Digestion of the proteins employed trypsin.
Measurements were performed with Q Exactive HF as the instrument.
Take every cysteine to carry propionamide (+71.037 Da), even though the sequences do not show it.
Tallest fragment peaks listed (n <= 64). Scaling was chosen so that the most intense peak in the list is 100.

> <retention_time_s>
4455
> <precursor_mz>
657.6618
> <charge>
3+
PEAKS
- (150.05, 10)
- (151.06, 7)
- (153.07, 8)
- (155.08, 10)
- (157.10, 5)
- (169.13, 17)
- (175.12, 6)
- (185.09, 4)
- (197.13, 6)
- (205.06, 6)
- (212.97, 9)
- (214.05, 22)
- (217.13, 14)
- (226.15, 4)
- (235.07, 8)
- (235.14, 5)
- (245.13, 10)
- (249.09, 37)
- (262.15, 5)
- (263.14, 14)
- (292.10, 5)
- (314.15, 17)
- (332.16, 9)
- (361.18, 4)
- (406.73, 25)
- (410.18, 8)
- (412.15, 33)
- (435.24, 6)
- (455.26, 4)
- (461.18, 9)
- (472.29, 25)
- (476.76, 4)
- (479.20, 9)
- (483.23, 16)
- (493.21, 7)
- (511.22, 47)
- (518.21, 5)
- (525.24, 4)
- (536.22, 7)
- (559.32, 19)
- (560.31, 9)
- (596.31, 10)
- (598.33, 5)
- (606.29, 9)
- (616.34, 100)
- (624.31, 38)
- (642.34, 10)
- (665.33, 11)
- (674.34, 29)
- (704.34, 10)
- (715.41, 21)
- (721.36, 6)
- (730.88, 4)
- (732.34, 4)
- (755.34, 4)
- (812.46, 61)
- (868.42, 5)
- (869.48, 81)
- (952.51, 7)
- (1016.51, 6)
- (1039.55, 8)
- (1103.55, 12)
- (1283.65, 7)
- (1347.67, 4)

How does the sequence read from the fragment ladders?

The precursor m/z of 657.6618 at charge 3+ translates to a neutral mass of 1969.964 Da.

y series, read from the C-terminus, beginning at water plus a proton (19.018):
y1 175.12: +156.10 = R
y2 262.15: +87.03 = S
y4 472.29: +210.14 = a gap that fits L/I + P (order open)
y5 559.32: +87.03 = S
y6 616.34: +57.02 = G
y7 715.41: +99.07 = V
y8 812.46: +97.05 = P
y9 869.48: +57.02 = G
y10 1016.51: +147.03 = M(+15.99)
y11 1103.55: +87.04 = S
y13 1347.67: +244.12 = a gap that fits F + P, or L/I + M (order open)
Going from the last y ion to the whole peptide (MH+): 623.30 = a gap of unknown composition

b series, N-terminal residue first, counted from a proton (1.007):
b2 249.09: +248.08 = a gap that fits M(+15.99) + T (order open)
b3 412.15: +163.06 = Y
b4 511.22: +99.07 = V
b5 624.31: +113.09 = L/I
b6 721.36: +97.05 = P
b7 868.42: +147.06 = F

Together the steps give {248.08}YVLPFSM(ox)GPVGS{210.14}SR, with each open stretch written as its mass. Any L could be I.

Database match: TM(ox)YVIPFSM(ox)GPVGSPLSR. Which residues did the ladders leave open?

- TM(ox): calculated 248.083, observed 248.08
- PL: calculated 210.137, observed 210.14
Its calculated mass is 1969.964 Da, and the precursor gives 1969.964.

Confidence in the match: 99%
Peak identities: 175.12 = y_1 | 262.15 = y_2 | 472.29 = y_4 | 559.32 = y_5 | 616.34 = y_6 | 715.41 = y_7 | 812.46 = y_8 | 406.73 = y_8 2+ | 869.48 = y_9 | 435.24 = y_9 2+ | 1016.51 = y_10 | 1103.55 = y_11 | 1347.67 = y_13 | 674.34 = y_13 2+ | 730.88 = y_14 2+ | 249.09 = b_2 | 412.15 = b_3 | 511.22 = b_4 | 624.31 = b_5 | 721.36 = b_6 | 868.42 = b_7 | 245.13 = y_2-NH3 | 455.26 = y_4-NH3 | 598.33 = y_6-H2O | 952.51 = y_10-CH4SO | 1039.55 = y_11-CH4SO | 642.34 = y_13-CH4SO 2+ | 665.33 = y_13-H2O 2+ | 185.09 = b_2-CH4SO | 493.21 = b_4-H2O | 606.29 = b_5-H2O | 483.23 = a_4 | 596.31 = a_5 | 155.08 = int. GP | 157.10 = int. VG | 169.13 = int. PV-CO | 197.13 = int. PV | 205.06 = int. M(ox)G | 235.07 = int. SM(ox) | 235.14 = int. YV-CO | 263.14 = int. YV | 292.10 = int. SM(ox)G | 314.15 = int. PFS-H2O | 332.16 = int. PFS | 479.20 = int. PFSM(ox) | 536.22 = int. PFSM(ox)G